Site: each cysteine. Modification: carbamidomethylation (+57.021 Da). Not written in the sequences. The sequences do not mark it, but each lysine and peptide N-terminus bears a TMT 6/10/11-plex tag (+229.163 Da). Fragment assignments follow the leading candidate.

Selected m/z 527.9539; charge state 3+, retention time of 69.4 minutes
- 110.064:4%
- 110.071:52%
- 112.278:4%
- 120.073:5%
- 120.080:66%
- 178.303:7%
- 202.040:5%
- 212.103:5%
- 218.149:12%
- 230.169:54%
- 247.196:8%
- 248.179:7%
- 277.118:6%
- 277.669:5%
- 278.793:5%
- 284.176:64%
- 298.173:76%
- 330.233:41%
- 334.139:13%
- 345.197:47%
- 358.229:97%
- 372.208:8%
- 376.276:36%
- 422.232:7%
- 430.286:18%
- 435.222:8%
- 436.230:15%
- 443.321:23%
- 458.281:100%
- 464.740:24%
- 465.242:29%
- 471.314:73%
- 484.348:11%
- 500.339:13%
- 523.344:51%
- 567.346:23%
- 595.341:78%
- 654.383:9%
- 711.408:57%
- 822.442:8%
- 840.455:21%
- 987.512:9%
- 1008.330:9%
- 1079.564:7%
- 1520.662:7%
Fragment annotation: [(458.281, "b_2"), (595.341, "b_3"), (298.173, "b_3 2+"), (120.080, "imm F"), (711.408, "y_4"), (230.169, "tag ion"), (110.071, "imm H"), (523.344, "y_2"), (345.197, "b_1"), (376.276, "y_1"), (464.740, "b_6 2+"), (567.346, "a_3"), (840.455, "y_5"), (430.286, "a_2"), (436.230, "b_5 2+"), (334.139, "int FEG"), (987.512, "y_6"), (654.383, "y_3"), (822.442, "y_5-H2O"), (277.118, "int FE")]
Best hit: DLHFEGMFK
Confidence in the match: 99%
Monoisotopic mass: 1580.8427 Da | Precursor error: -1.8 ppm | Measured neutral mass: 1580.840 Da | Stretches of unproven order: none

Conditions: Species listed for the study: Homo sapiens and Mus musculus. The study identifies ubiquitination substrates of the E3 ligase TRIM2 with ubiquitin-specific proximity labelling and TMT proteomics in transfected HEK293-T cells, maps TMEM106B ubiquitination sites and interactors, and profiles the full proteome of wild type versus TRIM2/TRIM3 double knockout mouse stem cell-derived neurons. Recorded for this sample: method: TMT isobaric labelling, high pH reversed-phase fractionation, nanoLC-MS/MS DDA; fraction: fraction 3. Enzymatic digestion was performed using trypsin. For these spectra the fragmentation method was HCD.